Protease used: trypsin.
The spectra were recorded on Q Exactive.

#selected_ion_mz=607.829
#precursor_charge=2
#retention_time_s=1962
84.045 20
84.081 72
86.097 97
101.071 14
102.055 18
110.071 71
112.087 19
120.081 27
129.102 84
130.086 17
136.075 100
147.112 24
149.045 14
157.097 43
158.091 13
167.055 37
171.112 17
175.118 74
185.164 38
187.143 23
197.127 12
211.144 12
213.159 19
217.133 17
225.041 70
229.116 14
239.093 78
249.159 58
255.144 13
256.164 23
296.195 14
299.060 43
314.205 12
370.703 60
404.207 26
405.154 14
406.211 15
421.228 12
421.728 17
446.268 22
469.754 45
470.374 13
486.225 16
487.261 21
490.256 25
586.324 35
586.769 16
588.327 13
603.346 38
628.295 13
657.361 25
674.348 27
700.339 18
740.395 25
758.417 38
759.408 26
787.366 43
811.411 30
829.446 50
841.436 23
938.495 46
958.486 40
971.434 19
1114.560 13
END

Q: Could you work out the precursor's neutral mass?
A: It comes to 1213.643 Da, via (m/z − 1.00728) × 2.

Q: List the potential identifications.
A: LYPTHLESVR
Estimated confidence: good, 90%

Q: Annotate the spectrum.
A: 84.045 imm E-H2O, 86.097 imm L/I, 102.055 imm E, 110.071 imm H, 112.087 imm R-NH3, 136.075 imm Y, 158.091 y1-NH3+, 175.118 y1+, 249.159 a2+, 370.703 y6++, 421.228 y7++, 469.754 y8++, 490.256 y4+, 586.324 y5-NH3+, 603.346 y5+, 740.395 y6+, 841.436 y7+, 938.495 y8+
Apparently also in the isolation window: VGVEATAVASGPR/2 at m/z 607.33, with 157.097 b2+, 256.164 b3+, 487.261 y5+, 657.361 y7+, 829.446 y9+, 958.486 y10+